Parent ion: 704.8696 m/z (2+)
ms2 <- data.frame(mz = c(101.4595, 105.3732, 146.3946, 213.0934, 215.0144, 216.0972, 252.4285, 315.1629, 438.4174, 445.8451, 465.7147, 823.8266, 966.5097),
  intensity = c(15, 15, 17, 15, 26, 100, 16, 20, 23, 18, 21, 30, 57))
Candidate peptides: {"TNVQSDELYVIK": 0.90}
Modified residues: none
Monoisotopic mass: 1407.7246 Da
Error: +0.1 ppm
Intensity explained: 48%
From protein: Alpha-type protein kinase domain-containing protein (GSPATT00019117001, A0DPG8)
Residues: 791-802
Measured neutral mass: 1407.725 Da
Residues whose order the peaks leave open: T1-N2, S5-K12
Assignments:
216.10,b2
315.16,b3
966.51,y8

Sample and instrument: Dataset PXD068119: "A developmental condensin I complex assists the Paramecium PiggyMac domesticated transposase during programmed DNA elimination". Sample source (organism): Paramecium tetraurelia. Peptides were produced with trypsin as the protease. The instrument was timsTOF Pro 2.